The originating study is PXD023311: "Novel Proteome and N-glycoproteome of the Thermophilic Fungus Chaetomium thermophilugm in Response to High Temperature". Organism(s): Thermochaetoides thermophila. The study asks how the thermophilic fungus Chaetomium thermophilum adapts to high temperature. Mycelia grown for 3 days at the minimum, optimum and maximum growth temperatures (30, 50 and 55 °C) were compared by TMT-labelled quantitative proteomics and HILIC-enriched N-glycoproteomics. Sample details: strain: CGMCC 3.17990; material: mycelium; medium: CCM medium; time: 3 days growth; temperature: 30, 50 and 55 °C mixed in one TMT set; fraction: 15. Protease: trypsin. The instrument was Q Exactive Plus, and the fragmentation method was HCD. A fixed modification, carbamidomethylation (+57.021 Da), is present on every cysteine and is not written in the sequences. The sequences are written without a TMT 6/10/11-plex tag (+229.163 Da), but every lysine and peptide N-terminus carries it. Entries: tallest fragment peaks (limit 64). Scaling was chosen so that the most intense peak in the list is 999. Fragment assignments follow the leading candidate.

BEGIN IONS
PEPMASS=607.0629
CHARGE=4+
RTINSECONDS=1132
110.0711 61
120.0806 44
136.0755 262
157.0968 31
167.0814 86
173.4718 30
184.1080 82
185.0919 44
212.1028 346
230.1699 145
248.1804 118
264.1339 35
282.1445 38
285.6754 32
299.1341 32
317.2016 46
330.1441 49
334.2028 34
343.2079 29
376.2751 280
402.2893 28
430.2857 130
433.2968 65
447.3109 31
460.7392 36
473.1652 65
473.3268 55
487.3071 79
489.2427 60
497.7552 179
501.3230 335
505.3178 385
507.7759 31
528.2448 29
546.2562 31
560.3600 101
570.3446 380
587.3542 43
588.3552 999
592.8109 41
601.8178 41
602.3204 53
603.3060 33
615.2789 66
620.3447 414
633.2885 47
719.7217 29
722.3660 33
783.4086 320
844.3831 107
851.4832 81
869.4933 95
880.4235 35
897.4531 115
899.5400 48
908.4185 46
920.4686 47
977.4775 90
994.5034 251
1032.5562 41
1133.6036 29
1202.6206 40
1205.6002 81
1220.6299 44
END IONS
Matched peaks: [(136.0755, "imm. Y"), (157.0968, "internal SP-CO"), (167.0814, "internal SP-H2O"), (184.1080, "internal PN-CO"), (185.0919, "internal SP"), (212.1028, "internal PN"), (230.1699, "tag ion"), (264.1339, "internal SPP-H2O"), (282.1445, "internal SPP"), (299.1341, "internal SPN"), (317.2016, "b1"), (376.2751, "y1"), (402.2893, "a2"), (430.2857, "b2"), (473.3268, "a3"), (487.3071, "y2-H2O"), (489.2427, "y6-NH3^2"), (497.7552, "y6^2"), (501.3230, "b3"), (505.3178, "y2"), (546.2562, "internal PPSYT"), (560.3600, "a4"), (570.3446, "b4-H2O"), (588.3552, "b4"), (603.3060, "y8^2"), (620.3447, "y3"), (633.2885, "internal PPSYTS"), (783.4086, "y4"), (851.4832, "b7-H2O"), (869.4933, "b7"), (880.4235, "y5-NH3"), (897.4531, "y5"), (977.4775, "y6-NH3"), (994.5034, "y6"), (1032.5562, "b8"), (1133.6036, "b9"), (1202.6206, "b10-H2O"), (1205.6002, "y8"), (1220.6299, "b10")]
Peptide call: SIASPPSYTSPNPNYDEK - very high
Modifications: only the fixed ones; Molecular formula: C102[13C]8H167N23[15N]2O36; Intensity explained: 83%; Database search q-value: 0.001; From protein: Glucanase (CTHT_0050750, G0SD43); Residues: 341-358; Organism: Chaetomium thermophilum; Residues the ladder does not order: P5-S7, P11-N12